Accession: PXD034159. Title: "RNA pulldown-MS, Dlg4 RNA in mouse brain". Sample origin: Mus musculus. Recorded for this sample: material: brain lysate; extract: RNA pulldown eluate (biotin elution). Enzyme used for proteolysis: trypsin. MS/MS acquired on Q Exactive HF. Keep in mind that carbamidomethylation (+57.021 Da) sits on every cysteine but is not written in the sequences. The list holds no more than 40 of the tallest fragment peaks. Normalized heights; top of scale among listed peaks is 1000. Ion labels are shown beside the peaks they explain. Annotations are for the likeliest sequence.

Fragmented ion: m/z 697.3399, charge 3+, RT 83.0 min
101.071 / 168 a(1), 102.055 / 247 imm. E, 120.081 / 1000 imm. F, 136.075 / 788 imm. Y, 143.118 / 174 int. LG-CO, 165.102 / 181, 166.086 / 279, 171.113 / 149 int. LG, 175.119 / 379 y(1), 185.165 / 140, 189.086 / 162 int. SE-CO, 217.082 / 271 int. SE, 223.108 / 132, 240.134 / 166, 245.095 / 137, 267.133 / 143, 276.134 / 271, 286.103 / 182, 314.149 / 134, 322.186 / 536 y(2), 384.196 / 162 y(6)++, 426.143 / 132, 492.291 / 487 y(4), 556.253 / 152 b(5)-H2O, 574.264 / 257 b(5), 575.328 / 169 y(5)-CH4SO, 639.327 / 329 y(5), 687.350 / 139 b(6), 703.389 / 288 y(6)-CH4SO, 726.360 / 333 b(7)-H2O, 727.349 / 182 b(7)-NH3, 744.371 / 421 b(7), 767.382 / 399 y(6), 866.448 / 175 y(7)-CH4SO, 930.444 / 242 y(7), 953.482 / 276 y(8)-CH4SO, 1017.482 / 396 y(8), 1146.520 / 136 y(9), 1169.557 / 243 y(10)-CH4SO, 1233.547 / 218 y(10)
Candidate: QACTLLGISESYQM(ox)GIFR
Posterior probability: 0.99
Elemental formula: C90H144N24O29S2
Explained intensity: 82%
Bond coverage: 12 of 17
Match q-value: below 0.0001
Taxon: Mus musculus
Order not shown by the fragments: Q1-L5, G15-I16